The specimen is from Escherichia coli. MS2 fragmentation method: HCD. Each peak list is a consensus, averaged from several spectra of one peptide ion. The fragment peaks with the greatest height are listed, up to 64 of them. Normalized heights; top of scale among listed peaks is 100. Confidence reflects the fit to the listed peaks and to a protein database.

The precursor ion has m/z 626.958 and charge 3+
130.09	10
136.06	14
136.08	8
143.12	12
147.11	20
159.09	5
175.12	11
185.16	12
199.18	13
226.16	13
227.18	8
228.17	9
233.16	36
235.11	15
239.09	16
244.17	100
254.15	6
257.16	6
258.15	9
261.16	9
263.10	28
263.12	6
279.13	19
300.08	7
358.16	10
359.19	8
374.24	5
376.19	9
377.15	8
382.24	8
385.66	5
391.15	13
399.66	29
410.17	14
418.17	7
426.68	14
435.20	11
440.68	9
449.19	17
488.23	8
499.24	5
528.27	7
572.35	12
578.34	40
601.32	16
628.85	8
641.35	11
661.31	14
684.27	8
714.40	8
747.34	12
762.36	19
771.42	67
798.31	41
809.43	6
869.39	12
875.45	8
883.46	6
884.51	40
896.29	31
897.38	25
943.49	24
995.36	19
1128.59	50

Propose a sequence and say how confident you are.
1) S(+79.97)DDNRNNVIGLLEDPK, 99%

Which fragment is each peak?
130.09 -> y1-17 | 147.11 -> y1 | 199.18 -> LL-28 internal | 226.16 -> y2-18 | 227.18 -> LL internal | 244.17 -> y2 | 300.08 -> b3-98 | 358.16 -> LED internal | 359.19 -> y3 | 399.66 -> b7-98^2+ | 449.19 -> b8-98^2+ | 488.23 -> y4 | 499.24 -> NRNN internal | 601.32 -> y5 | 684.27 -> b6-98 | 714.40 -> y6 | 771.42 -> y7 | 798.31 -> b7-98 | 884.51 -> y8 | 896.29 -> b7 | 897.38 -> b8-98 | 995.36 -> b8

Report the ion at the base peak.
Identity of m/z 244.17: y2 - the last 2 residues (PK), charge 1+.

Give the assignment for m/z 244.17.
The peak at m/z 244.17 is the ion y2, which here means the last 2 residues (PK), charge 1+.